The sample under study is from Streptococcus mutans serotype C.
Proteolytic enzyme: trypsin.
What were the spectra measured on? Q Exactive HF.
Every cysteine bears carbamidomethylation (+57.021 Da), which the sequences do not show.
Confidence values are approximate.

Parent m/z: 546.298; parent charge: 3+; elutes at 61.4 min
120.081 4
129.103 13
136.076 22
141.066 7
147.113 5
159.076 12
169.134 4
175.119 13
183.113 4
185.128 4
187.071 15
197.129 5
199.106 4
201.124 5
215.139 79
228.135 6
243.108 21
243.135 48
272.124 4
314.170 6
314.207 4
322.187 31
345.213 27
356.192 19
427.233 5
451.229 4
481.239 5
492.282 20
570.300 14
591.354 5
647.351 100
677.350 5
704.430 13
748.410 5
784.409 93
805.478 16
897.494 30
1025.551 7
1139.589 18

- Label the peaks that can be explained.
  y1 175.119
y2 322.187
y3 451.229
y5 647.351
y6 784.409
y7 897.494
y8 1025.551
y9 1139.589
y9^2 570.300
b2 243.135
b3 314.170
a2 215.139
internal-PV-CO 169.134
internal-AI 185.128
internal-PV 197.129
internal-IN 228.135
internal-NQ 243.108
internal-EAA 272.124
internal-INQ 356.192
imm F 120.081

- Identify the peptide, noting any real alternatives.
    LEAAINQIHPVEFR, probability 99%